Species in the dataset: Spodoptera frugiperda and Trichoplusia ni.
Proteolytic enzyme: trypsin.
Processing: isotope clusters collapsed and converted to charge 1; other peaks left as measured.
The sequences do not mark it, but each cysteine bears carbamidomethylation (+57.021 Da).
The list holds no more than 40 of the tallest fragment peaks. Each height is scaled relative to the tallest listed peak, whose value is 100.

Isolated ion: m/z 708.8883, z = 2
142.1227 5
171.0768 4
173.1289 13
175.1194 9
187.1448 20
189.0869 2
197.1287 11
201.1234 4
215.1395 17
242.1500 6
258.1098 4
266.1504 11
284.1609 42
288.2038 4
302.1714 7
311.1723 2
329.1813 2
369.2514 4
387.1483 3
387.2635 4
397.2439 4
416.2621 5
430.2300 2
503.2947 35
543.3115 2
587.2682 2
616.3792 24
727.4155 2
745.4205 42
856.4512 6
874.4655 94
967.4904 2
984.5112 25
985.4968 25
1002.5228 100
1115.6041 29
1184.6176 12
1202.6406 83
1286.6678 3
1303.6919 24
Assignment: ITSLQEEISQLR
P(correct): 99%
Modifications: none
Precursor error: +0.0 ppm
Share of listed intensity explained: 94%
Cleavages seen: 11 of 11
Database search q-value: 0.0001
Organism: Trichoplusia ni
Residues whose order the peaks leave open: none
Identified fragments: 171.08: internal TS-H2O | 173.13: internal SL-CO | 175.12: y1 | 187.14: a2 | 189.09: internal TS | 197.13: b2-H2O | 201.12: internal SL | 215.14: b2 | 242.15: internal LQ | 258.11: internal QE | 284.16: b3-H2O | 288.20: y2 | 302.17: b3 | 311.17: internal SLQ-H2O | 329.18: internal SLQ | 397.24: b4-H2O | 416.26: y3 | 430.23: internal TSLQ | 503.29: y4 | 543.31: b5 | 616.38: y5 | 727.42: y6-H2O | 745.42: y6 | 856.45: y7-H2O | 874.47: y7 | 984.51: y8-H2O | 985.50: y8-NH3 | 1002.52: y8 | 1115.60: y9 | 1202.64: y10 | 1286.67: y11-NH3 | 1303.69: y11